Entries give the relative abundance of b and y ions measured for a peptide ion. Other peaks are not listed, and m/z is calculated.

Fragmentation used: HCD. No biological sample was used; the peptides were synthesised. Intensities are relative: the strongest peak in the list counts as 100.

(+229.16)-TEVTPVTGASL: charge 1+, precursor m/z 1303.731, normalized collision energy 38
219.13 3 y2
331.22 20 b1
448.24 3 y5
460.26 100 b2
559.33 61 b3
644.36 4 y7
660.38 52 b4
757.43 5 b5
856.50 9 b6
957.55 3 b7
1014.57 3 b8
1085.60 2 b9

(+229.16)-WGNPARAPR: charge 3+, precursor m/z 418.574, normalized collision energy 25
175.12 26 y1
250.16 3 y4^2+
272.17 11 y2
334.20 16 y6^2+
343.21 27 y3
416.25 11 b1
419.74 53 y8^2+
456.26 20 b6^2+
473.27 23 b2
491.77 9 b7^2+
499.31 3 y4
587.31 100 b3
667.40 2 y6
755.40 5 b5

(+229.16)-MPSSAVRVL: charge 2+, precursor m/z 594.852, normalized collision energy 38
231.17 15 y2
361.21 88 b1
387.27 4 y3
479.77 50 b7^2+
529.30 8 b8^2+
545.30 4 b3
632.33 15 b4
644.41 4 y6
703.36 38 b5
731.44 8 y7
802.43 12 b6
828.49 100 y8

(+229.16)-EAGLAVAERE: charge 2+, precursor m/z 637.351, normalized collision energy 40
148.06 11 y1
304.16 76 y2
359.21 50 b1
430.25 15 b2
433.20 5 y3
487.27 26 b3
504.24 8 y4
563.82 12 b9^2+
600.36 54 b4
603.31 7 y5
671.39 100 b5
674.35 10 y6
770.46 47 b6
787.43 8 y7
841.50 15 b7
844.45 16 y8
915.49 35 y9
970.54 11 b8

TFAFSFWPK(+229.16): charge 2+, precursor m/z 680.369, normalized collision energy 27
249.12 14 b2
320.16 18 b3
376.28 14 y1
467.23 3 b4
473.33 100 y2
520.79 1 y6^2+
554.26 4 b5
659.41 35 y3
701.33 2 b6
806.48 12 y4
887.41 3 b7
893.51 15 y5
1040.58 4 y6

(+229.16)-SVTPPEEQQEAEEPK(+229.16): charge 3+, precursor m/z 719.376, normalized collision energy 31
376.28 11 y1
416.27 11 b2
473.33 100 y2
517.32 73 b3
602.37 21 y3
731.41 32 y4
802.45 28 y5
840.47 30 b6
931.49 18 y6
969.51 27 b7
1097.57 20 b8
1225.63 5 b9

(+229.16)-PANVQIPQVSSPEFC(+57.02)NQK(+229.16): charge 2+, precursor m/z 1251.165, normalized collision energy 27
376.28 6 y1
398.26 5 b2
504.33 3 y2
512.30 6 b3
611.37 15 b4
618.38 3 y3
739.43 32 b5
778.41 3 y4
852.51 100 b6
925.48 6 y5
949.57 1 b7
1077.63 4 b8
1151.57 12 y7
1176.69 10 b9
1263.73 6 b10
1325.64 11 y9
1350.76 5 b11
1424.70 2 y10
1649.82 24 y12
1762.90 2 y13

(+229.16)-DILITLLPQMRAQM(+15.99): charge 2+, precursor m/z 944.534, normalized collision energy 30
345.20 60 b1
458.28 68 b2
571.37 100 b3
684.45 88 b4
762.46 14 b11^2+
785.50 47 b5
862.01 33 b13^2+
877.40 85 y7
898.58 59 b6
990.49 31 y8
1011.67 75 b7
1204.62 36 y10
1317.70 23 y11
1430.79 15 y12

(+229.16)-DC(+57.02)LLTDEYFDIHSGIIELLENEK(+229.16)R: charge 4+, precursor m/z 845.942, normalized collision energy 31
388.23 7 y4^2+
589.67 43 y13^3+
618.31 14 b3
627.36 21 y14^3+
665.71 7 y15^3+
686.90 14 y9^2+
714.73 14 y16^3+
731.40 21 b4
769.08 14 y17^3+
771.96 50 y11^2+
812.10 7 y18^3+
815.47 100 y12^2+
832.44 14 b5
876.41 21 b12^2+
884.00 86 y13^2+
919.93 14 b13^2+
940.54 14 y14^2+
947.47 21 b6
998.06 36 y15^2+
1071.59 21 y16^2+
1076.51 50 b7
1153.12 7 y17^2+
1239.58 21 b8
1501.67 21 b10
1614.76 14 b11

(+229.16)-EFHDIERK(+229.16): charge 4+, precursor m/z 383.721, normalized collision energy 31
266.69 7 y2^2+
322.17 12 b3^2+
331.21 19 y3^2+
342.87 18 y6^3+
359.21 52 b1
376.28 18 y1
379.69 20 b4^2+
386.20 5 b7^3+
387.76 37 y4^2+
391.89 9 y7^3+
436.23 2 b5^2+
445.27 100 y5^2+
500.75 2 b6^2+
506.28 54 b2
513.80 21 y6^2+
587.33 7 y7^2+
643.34 2 b3
758.37 2 b4
871.45 1 b5

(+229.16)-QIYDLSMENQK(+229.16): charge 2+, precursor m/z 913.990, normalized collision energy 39
358.23 100 b1
376.28 29 y1
471.31 35 b2
504.33 14 y2
618.38 18 y3
634.38 12 b3
747.42 8 y4
749.40 48 b4
862.49 10 b5
878.46 6 y5
949.52 9 b6
965.49 9 y6
1078.58 8 y7
1080.56 4 b7
1193.60 4 y8
1209.60 3 b8
1323.65 1 b9
1356.67 4 y9
1469.75 2 y10

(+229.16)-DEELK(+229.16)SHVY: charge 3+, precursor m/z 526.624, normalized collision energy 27
182.08 3 y1
281.15 11 y2
345.20 2 b1
418.21 2 y3
474.24 3 b2
488.29 3 y6^2+
505.24 3 y4
537.32 30 b5^2+
580.83 73 b6^2+
603.28 5 b3
617.34 2 y8^2+
649.36 100 b7^2+
698.90 3 b8^2+
716.37 2 b4

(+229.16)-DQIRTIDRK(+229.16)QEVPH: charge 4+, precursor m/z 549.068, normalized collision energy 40
156.08 100 y1
253.13 65 y2
345.20 47 b1
352.20 3 y3
371.72 12 b4^2+
374.89 1 y7^3+
473.26 24 b2
478.79 2 b6^2+
528.99 6 b9^3+
536.30 36 b7^2+
561.83 8 y7^2+
571.68 16 b10^3+
586.34 13 b3
614.35 6 b8^2+
614.69 29 b11^3+
617.03 16 y13^3+
619.35 4 y8^2+
647.71 6 b12^3+
675.89 2 y9^2+
726.41 5 y10^2+
843.49 6 b5